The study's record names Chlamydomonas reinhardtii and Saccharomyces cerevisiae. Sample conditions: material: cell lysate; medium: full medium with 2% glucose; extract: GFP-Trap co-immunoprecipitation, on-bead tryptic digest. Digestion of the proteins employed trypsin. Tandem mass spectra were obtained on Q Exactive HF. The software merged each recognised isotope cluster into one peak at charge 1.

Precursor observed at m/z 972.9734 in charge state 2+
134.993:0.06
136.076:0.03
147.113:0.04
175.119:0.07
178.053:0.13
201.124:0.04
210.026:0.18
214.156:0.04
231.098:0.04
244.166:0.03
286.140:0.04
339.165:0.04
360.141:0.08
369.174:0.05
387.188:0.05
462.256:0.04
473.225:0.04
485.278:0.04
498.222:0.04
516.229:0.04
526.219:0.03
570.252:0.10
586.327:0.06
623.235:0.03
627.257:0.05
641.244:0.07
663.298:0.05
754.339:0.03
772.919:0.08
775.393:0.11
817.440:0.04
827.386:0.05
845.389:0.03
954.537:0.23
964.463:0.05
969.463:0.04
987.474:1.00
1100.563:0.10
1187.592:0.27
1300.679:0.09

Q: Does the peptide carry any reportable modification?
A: No, nothing to report.

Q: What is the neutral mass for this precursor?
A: 1943.932 Da, i.e. (m/z − 1.00728) × 2.

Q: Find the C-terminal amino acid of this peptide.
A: Lysine [K].

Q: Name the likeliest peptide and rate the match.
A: {"GDLTEELSIPDNAQDLSK": "high"}

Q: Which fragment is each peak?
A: 987.47 y9+; 1187.59 y11+; 775.39 y7+; 1100.56 y10+; 1300.68 y12+; 360.14 int(TEE); 627.26 b6-H2O+; 369.17 b4-H2O+; 964.46 p-NH3++; 827.39 b8-H2O+; 387.19 b4+; 147.11 y1+; 462.26 y4+; 498.22 b5-H2O+; 969.46 y9-H2O+; 201.12 int(LS); 473.23 int(LTEE); 231.10 int(TE); 286.14 b3+; 516.23 b5+; 845.39 b8+

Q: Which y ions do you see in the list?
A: y1, y4, y7, y9, y10, y11 and y12.